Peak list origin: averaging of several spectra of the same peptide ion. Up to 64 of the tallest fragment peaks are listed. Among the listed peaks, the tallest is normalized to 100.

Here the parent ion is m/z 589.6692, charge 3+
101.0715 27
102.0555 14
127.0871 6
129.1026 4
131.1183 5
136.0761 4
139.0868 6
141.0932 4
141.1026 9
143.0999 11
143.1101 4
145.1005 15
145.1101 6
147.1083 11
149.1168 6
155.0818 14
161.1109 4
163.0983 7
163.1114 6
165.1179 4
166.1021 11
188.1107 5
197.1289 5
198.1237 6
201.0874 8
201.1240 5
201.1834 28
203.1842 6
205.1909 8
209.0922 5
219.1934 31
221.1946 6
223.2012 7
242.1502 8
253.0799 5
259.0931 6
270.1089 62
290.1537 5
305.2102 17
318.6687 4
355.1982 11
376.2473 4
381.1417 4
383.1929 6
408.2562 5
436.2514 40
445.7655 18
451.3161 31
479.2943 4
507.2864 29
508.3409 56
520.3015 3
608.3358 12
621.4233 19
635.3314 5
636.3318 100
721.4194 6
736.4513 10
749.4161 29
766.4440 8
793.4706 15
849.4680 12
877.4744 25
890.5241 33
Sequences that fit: {"[+304.2054]-MAELQPGDLGK[+304.2054]": "99%"}
PTMs: an iTRAQ 8-plex tag on the N-terminus and an iTRAQ 8-plex tag on K11; Formula: C63[13C]14H131N19[15N]2O23S; Calculated mass: 1765.9858 Da; Intensity explained: 68%; Protein: Ketol-acid reductoisomerase (NADP(+)) (ilvC, P05793); Residues: 436-446; Taxon: Escherichia coli
Peak labels: y(1) = 451.3161; y(2) = 508.3409; y(3) = 621.4233; y(4) = 736.4513; y(5) = 793.4706; y(6) = 890.5241; y(6)(2+) = 445.7655; b(1) = 436.2514; b(2) = 507.2864; b(3) = 636.3318; b(4) = 749.4161; b(5) = 877.4744; a(1) = 408.2562; a(2) = 479.2943; a(3) = 608.3358; a(4) = 721.4194; a(5) = 849.4680; internal PG-CO = 127.0871; internal PG = 155.0818; internal AE = 201.0874; internal LQ = 242.1502; internal PGD = 270.1089; internal PGDL = 383.1929; imm(Q) = 101.0715; imm(E) = 102.0555; whole tag = 305.2102

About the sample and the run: Taxonomy: Escherichia coli. Method used for fragmentation: HCD.